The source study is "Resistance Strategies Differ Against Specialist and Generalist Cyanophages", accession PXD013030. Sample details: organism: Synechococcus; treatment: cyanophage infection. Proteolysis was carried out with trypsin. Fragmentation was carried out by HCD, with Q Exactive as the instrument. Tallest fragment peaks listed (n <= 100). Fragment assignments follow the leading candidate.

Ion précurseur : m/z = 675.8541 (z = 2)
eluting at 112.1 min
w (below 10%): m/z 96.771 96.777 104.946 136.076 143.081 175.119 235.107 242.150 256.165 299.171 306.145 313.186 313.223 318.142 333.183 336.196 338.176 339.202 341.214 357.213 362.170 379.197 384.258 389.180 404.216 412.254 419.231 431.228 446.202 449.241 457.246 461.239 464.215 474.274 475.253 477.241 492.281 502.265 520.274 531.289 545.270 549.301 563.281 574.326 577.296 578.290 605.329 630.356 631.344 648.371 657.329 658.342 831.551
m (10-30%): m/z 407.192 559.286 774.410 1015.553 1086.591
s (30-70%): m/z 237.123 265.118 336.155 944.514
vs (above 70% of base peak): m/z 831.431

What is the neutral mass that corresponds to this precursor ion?
1349.694 Da. Working: subtract the proton mass 1.00728 from the m/z, then multiply by 2.

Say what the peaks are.
136.076 [imm(Y)], 143.081 [int(AA)], 175.119 [y1], 235.107 [int(YA)], 237.123 [a2], 242.150 [int(ALG)], 256.165 [int(AAL)], 265.118 [b2], 306.145 [int(YAA)], 313.186 [int(AALG)], 318.142 [b3-H2O], 336.155 [b3], 338.176 [y7++], 379.197 [y8-NH3++], 389.180 [b4-H2O], 407.192 [b4], 419.231 [int(YAAL)], 477.241 [y5], 492.281 [a5], 502.265 [b5-H2O], 520.274 [b5], 549.301 [a6], 559.286 [b6-H2O], 577.296 [b6], 578.290 [y6], 657.329 [y7-H2O], 774.410 [y8], 831.431 [y9], 944.514 [y10], 1015.553 [y11], 1086.591 [y12]

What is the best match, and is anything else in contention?
#1 TYAALGVPTGSASR (prob. 99%)

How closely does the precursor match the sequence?
m/z (calc) = 675.8542; error = -0.2 ppm.